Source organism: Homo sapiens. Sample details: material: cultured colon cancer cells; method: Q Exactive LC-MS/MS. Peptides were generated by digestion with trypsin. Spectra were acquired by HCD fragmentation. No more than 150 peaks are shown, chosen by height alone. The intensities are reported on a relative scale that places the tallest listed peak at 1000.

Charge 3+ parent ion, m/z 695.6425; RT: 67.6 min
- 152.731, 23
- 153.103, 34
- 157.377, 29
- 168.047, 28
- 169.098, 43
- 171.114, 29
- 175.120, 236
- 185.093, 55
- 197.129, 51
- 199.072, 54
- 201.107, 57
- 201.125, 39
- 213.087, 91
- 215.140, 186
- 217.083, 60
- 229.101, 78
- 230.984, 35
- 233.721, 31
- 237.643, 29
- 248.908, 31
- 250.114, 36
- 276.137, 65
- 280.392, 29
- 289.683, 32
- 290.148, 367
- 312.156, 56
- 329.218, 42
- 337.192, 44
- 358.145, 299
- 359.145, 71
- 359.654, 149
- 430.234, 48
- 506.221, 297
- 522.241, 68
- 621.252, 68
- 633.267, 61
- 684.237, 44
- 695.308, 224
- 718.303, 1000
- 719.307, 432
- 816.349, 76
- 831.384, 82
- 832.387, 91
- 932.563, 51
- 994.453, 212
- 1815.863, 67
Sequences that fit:
1) ELSEPMEFQYLPDTDDR: 0.95
Chemical formula: C90H133N21O34S
Mass error: +0.6 ppm
Bond coverage: 8 of 16
Source protein: Transcription factor p65 (RELA, Q04206)
Location: 279-295
Peak labels: 175.12 y(1) | 290.15 y(2) | 506.22 y(4) | 621.25 y(5) | 718.30 y(6) | 359.65 y(6)²⁺ | 831.38 y(7) | 994.45 y(8) | 816.35 b(7) | 312.16 b(3)-H2O | 215.14 a(2) | 185.09 internal PD-CO | 199.07 internal SE-H2O | 201.11 internal PM-CO | 201.13 internal LS | 213.09 internal PD | 217.08 internal SE | 229.10 internal PM | 276.14 internal FQ | 358.15 internal EPM | 359.15 internal EPM 13C | 719.31 y(6) 13C